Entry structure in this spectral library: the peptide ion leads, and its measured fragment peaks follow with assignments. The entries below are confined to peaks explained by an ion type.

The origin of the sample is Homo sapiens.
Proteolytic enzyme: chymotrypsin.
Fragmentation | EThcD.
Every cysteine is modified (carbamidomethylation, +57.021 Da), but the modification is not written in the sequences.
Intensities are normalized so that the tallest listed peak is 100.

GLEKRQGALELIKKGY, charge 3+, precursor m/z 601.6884
351.179; 27 = z3
445.278; 34 = c4
479.275; 20 = z4
705.442; 51 = z6
727.446; 25 = c13^2
729.437; 99 = c6
744.445; 71 = z13^2
791.495; 27 = c14^2
808.966; 78 = z14^2
816.976; 16 = y14^2
820.005; 83 = c15^2
834.482; 29 = z7
850.503; 30 = y7
857.495; 59 = c8
865.509; 28 = z15^2
866.009; 39 = z15^2 isotope
970.580; 35 = c9
1075.625; 67 = z10
1099.622; 70 = c10
1203.682; 100 = z11
1212.709; 20 = c11
1325.790; 53 = c12
1359.781; 26 = z12
1452.875; 20 = c13-H
1453.882; 77 = c13
1488.886; 38 = z13+H
1581.972; 23 = c14
1616.925; 17 = z14
1617.928; 55 = z14+H
1639.004; 21 = c15
1731.008; 28 = z15+H
P(correct): 99%

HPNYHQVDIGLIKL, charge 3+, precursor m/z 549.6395
366.188; 19 = c3
470.347; 34 = z4
529.252; 71 = c4
640.450; 20 = z6
666.310; 70 = c5
766.920; 47 = c13^2
794.369; 17 = c6
893.433; 45 = c7
982.605; 59 = z9
1008.468; 38 = c8
1119.664; 63 = z10
1121.547; 30 = c9
1178.568; 100 = c10
1282.728; 53 = z11
1404.736; 64 = c12
P(correct): 99%